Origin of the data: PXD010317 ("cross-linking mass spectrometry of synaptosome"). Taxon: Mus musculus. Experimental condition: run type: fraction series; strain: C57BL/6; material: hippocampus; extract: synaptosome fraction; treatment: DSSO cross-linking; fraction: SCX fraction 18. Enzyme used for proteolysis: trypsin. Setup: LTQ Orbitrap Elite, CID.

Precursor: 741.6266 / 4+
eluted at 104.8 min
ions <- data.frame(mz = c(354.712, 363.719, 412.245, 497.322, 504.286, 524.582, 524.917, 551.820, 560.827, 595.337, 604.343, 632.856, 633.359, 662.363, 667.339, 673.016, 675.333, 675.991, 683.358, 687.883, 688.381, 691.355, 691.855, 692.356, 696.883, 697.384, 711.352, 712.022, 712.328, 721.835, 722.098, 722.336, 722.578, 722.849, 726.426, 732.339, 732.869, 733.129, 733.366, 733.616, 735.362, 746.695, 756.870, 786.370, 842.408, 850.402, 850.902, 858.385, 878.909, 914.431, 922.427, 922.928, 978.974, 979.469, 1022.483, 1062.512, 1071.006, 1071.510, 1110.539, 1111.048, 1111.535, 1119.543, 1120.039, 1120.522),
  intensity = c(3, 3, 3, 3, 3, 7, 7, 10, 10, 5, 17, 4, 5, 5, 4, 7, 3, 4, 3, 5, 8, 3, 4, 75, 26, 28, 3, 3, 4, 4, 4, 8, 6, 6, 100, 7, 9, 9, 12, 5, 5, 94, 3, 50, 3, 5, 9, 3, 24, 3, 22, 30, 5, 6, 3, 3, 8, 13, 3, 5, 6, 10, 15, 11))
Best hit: VRLQTQPPSLSGQPPMYSGTLDC[+57.0215]FRK (probable, 90%)
Mass error: -0.7 ppm
Explained intensity: 71%
Cleavages seen: 9 of 25
Protein: Mitochondrial carnitine/acylcarnitine carrier protein (Slc25a20, Q9Z2Z6)
Location: 36-61
Order not shown by the fragments: V1-Q4, T5-Q6, P14-K26
Ions assigned: b6-H2O++ 354.712, b6++ 363.719, b7++ 412.245, b4 497.322, b9++ 504.286, y13+++ 524.582, y13+++ 13C 524.917, b10-H2O++ 551.820, b10++ 560.827, b11-H2O++ 595.337, b11++ 604.343, b12++ 632.856, b12++ 13C 633.359, b13-H2O++ 687.883, b13-H2O++ 13C 688.381, b13++ 696.883, b13++ 13C 697.384, b6 726.426, y20+++ 746.695, y13++ 786.370, y14++ 850.402, y14++ 13C 850.902, y15++ 878.909, y16++ 922.427, y16++ 13C 922.928, y17++ 978.974, y8-NH3 979.469, y18++ 1022.483, y19++ 1071.006, y19++ 13C 1071.510, y20-H2O++ 1110.539, y20-H2O++ 13C 1111.048, y20++ 1119.543, y20++ 13C 1120.039